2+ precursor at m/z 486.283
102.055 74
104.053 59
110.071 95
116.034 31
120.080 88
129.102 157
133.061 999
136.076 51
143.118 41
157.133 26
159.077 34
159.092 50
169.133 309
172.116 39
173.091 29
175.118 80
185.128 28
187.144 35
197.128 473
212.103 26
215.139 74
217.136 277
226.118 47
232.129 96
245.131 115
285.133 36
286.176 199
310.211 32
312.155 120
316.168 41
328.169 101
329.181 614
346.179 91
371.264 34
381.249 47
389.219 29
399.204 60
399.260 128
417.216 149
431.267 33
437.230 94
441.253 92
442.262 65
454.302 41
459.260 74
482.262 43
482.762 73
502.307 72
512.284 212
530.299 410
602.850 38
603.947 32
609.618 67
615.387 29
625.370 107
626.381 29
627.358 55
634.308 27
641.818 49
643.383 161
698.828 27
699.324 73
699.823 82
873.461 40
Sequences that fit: {"MITLAIPVN": "99%"}
Theoretical neutral mass: 970.5521 Da | Share of listed intensity explained: 73% | Bond coverage: 7 of 8 | Peptide ends: one end was not made by the enzyme
Assigned peaks: 104.053: Imm-M, 116.034: y1-NH3, 133.061: y1, 157.133: internal LA-CO, 169.133: internal PV-CO, 185.128: internal LA, 187.144: internal IT-CO, 197.128: internal PV, 215.139: internal IT, 217.136: a2, 232.129: y2, 245.131: b2, 286.176: internal TLA, 310.211: internal IPV, 312.155: y3-NH3, 328.169: b3-H2O, 329.181: y3, 346.179: b3, 381.249: internal AIPV, 399.260: internal ITLA, 431.267: a4, 441.253: b4-H2O, 442.262: y4, 459.260: b4, 502.307: a5, 512.284: b5-H2O, 530.299: b5, 615.387: a6, 625.370: b6-H2O, 626.381: y6, 643.383: b6

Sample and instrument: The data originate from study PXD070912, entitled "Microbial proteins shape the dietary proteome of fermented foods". The sample: material: tempeh; extract: SDS lysate, S-Trap tryptic peptides. Proteins were cut into peptides with trypsin. Fragmentation was carried out by HCD, with Orbitrap Exploris 480 as the instrument.